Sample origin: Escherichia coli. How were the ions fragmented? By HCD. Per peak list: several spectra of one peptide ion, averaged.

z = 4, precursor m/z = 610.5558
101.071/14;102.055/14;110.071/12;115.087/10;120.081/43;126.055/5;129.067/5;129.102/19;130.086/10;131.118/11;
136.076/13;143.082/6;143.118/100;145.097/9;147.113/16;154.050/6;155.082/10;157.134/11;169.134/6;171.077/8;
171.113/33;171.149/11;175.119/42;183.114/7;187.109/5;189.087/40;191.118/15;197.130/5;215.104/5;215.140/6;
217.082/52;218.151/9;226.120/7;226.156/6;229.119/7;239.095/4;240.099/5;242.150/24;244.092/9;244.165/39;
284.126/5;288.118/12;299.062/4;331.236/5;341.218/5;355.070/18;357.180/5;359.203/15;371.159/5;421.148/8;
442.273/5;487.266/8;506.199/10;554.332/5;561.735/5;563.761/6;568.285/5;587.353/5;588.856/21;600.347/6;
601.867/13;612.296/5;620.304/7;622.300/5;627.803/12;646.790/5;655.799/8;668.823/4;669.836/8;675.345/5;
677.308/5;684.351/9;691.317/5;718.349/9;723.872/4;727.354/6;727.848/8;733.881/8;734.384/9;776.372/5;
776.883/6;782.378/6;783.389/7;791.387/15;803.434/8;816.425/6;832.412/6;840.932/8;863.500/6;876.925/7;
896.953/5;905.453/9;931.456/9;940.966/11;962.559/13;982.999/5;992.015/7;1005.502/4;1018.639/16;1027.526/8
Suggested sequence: AVSEATAEVDVISAAALSEQQLAK with a potassium ion in place of a proton (+37.956 Da) (unlocalised)
Confidence: good
Protein match: ATP synthase subunit delta (atpH, P0ABA4) | Protein positions: 101-124 | Taxon: Escherichia coli
Annotated peaks: imm. Q = 101.071; imm. E = 102.055; y1-H2O+ = 129.102; y1-NH3+ = 130.086; a2+ = 143.118; y1+ = 147.113; b2+ = 171.113; y2+ = 218.151; internal-SEA = 288.118; y3+ = 331.236; y4-NH3+ = 442.273; y5+ = 587.353; b7-H2O+ = 612.296; y15++ = 791.387; y7+ = 803.434; y16-NH3++ = 832.412; y16++ = 840.932; y17-NH3++ = 896.953; y17++ = 905.453; y18++ = 940.966; y19-NH3++ = 982.999